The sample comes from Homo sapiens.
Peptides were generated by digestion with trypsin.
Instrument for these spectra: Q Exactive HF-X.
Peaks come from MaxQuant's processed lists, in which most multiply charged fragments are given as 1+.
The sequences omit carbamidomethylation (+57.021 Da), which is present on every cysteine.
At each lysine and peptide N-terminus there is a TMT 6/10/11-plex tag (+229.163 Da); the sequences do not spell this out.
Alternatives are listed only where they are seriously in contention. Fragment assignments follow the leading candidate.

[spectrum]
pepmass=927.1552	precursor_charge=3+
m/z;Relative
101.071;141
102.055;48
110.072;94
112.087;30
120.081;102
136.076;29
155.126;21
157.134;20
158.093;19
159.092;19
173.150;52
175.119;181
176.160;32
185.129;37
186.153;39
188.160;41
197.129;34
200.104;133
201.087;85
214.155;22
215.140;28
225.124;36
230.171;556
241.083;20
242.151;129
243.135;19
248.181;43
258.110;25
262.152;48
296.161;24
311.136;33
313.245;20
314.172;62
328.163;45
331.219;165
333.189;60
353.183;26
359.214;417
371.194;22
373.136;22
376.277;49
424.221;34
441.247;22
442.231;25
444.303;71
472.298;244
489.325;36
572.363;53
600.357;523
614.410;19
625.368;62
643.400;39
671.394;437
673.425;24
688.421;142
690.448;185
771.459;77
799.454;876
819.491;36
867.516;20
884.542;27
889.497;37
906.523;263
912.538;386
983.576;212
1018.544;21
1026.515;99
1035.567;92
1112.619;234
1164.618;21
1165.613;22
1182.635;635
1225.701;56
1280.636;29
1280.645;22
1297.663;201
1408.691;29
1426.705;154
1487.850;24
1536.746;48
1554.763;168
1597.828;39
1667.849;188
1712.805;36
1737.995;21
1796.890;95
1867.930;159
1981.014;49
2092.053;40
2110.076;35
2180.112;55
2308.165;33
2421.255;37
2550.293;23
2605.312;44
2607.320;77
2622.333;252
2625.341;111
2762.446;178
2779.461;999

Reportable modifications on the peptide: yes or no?
Negative.

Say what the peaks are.
2779.461 = precursor; 799.454 = b5; 1182.635 = y8; 230.171 = cleaved tag; 600.357 = b3; 671.394 = b4; 359.214 = b1; 912.538 = b6; 906.523 = y6; 472.298 = b2; 1112.619 = b8; 983.576 = b7; 1297.663 = y9; 1667.849 = y12; 690.448 = y4; 175.119 = y1; 1554.763 = y11; 331.219 = a1; 1867.930 = y14; 1426.705 = y10; 101.071 = imm(Q); 200.104 = int. QA; 242.151 = int. LQ; 120.081 = imm(F); 1796.890 = y13; 1035.567 = y7; 201.087 = int. AE; 771.459 = a5; 444.303 = a2; 314.172 = int. IAE; 333.189 = y3; 1225.701 = b9; 2180.112 = y17; 572.363 = a3; 1981.014 = y15; 1536.746 = y11-H2O; 102.055 = imm(E); 262.152 = y2; 328.163 = int. QAQ; 2092.053 = y16-NH3; 1597.828 = b12; 643.400 = a4; 185.129 = int. IA; 2421.255 = y19; 889.497 = y6-NH3; 819.491 = y5; 225.124 = int. EL-H2O; 2308.165 = y18; 112.087 = imm(R-NH3); 1280.636 = y9-NH3; 1408.691 = y10-H2O; 215.140 = int. EL-CO; 884.542 = a6; 353.183 = int. ELQ-H2O; 442.231 = int. QIAE; 258.110 = int. QE; 296.161 = int. IAE-H2O; 673.425 = y4-NH3; 441.247 = int. LQAQ; 371.194 = int. ELQ; 214.155 = int. LQ-CO; 373.136 = int. QED; 1165.613 = y8-NH3; 1018.544 = y7-NH3; 1164.618 = y8-H2O; 157.134 = int. IA-CO; 243.135 = int. EL; 158.093 = y1-NH3

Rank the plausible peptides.
#1 ELQAQIAELQEDFESEKASR: firm

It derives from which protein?
Myosin-10 (MYH10, P35580), residues 1115 to 1134.